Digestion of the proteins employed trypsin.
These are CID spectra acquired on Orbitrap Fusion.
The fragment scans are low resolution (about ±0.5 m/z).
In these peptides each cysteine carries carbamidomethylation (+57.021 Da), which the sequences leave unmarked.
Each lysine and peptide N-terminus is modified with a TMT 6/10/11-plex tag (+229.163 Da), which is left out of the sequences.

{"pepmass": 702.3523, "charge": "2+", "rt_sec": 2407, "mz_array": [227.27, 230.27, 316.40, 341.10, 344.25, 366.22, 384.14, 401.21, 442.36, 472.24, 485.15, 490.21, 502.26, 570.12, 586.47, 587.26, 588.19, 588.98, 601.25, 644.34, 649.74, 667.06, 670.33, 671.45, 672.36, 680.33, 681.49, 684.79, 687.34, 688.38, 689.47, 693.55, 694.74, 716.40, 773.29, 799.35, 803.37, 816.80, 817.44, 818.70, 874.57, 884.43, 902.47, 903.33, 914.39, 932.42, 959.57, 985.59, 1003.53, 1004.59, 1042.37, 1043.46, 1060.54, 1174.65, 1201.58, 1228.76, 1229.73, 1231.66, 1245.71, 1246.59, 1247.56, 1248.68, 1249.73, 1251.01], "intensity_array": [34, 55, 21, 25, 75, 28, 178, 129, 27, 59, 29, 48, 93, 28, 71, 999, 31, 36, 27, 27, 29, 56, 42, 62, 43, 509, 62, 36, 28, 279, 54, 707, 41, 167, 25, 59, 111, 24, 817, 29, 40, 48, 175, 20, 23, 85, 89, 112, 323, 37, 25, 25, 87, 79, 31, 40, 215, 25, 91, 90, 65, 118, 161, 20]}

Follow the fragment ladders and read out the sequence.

Precursor at m/z 702.3523 and 2+, hence neutral mass 1402.690 Da.

y series | from C-terminus | start H2O + H+ (19.018):
y? 401.21: +382.19 = a gap, left open
y? 502.26: +101.05 = T
y? 817.44: +315.18 = a gap that may be E + W (this step gives no order)
y? 932.42: +114.98 = D
y? 1060.54: +128.12 = Q
Going from the last y ion to the whole peptide (MH+): 343.16 = N with the terminal +229.16

The b-ion series, read from the N-terminus, with a start of 1.007 (one proton):
b1 344.25: +343.24 = N with the terminal +229.16
b2 472.24: +127.99 = Q
b3 587.26: +115.02 = D
b4 716.40: +129.14 = E
b5 803.37: +86.97 = S
b6 902.47: +99.10 = V
b7 1003.53: +101.06 = T
b9 1229.73: +226.20 = a gap that may be E + P, or L/I + L/I (this step gives no order)
Gap between the last b ion and the whole peptide (MH+, less water): 155.96 = R

Sequence with mass gaps: NQDESVT[226.20]R.

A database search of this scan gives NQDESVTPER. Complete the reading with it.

The gap of 226.20 is PE, calculated 226.095.
The peptide's calculated mass is 1402.689 Da.

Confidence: near certain
Interpreted peaks: 344.25 = b1; 384.14 = y3-NH3; 401.21 = y3; 472.24 = b2; 502.26 = y4; 587.26 = b3; 588.19 = b3 13C; 670.33 = y6-H2O; 671.45 = y6-NH3; 688.38 = y6 or a4; 693.55 = precursor-H2O^2; 716.40 = b4; 799.35 = y7-H2O; 803.37 = b5; 817.44 = y7; 874.57 = a6; 884.43 = b6-H2O; 902.47 = b6; 903.33 = b6 13C; 914.39 = y8-H2O; 932.42 = y8; 985.59 = b7-H2O; 1003.53 = b7; 1004.59 = b7 13C; 1060.54 = y9; 1201.58 = a9; 1229.73 = b9